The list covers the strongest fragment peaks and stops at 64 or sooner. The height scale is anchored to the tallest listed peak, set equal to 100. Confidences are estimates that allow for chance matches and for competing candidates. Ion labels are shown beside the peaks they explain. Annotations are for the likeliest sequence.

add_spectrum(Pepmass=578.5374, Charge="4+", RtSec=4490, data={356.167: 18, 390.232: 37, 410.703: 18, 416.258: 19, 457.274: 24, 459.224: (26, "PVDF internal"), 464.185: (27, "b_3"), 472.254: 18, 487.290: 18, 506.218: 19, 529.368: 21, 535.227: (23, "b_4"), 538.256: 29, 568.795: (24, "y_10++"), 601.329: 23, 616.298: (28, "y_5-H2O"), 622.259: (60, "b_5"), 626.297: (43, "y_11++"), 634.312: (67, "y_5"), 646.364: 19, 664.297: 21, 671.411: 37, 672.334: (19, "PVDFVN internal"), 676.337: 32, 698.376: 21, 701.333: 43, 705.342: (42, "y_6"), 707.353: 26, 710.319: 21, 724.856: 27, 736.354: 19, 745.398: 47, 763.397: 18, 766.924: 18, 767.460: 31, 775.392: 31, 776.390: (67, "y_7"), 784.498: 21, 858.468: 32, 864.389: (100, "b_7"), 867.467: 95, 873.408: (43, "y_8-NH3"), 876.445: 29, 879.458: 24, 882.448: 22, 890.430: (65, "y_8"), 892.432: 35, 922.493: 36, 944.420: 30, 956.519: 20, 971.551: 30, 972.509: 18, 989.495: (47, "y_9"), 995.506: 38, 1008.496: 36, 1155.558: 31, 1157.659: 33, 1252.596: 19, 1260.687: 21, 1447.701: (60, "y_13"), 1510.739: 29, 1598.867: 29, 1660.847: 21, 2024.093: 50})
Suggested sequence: YYHASLEPVDFVNAADESRK (prob. 90%)
PTMs: none
Matched intensity: 35%
Cleavages seen: 11 of 19
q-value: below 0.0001
Source protein: Serpin B13 (SERPINB13, Q9UIV8)
Protein positions: 127-146
Organism: Homo sapiens
Neutral mass: 2310.120 Da
Order taken from the database: Y1-H3, L6-E7, P8-V9, D16-K20

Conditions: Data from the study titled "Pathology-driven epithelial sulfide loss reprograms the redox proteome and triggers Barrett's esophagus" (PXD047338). Derived from Homo sapiens. Sample conditions: material: esophageal biopsy. Proteins were digested with trypsin. Instrument used: timsTOF Pro 2.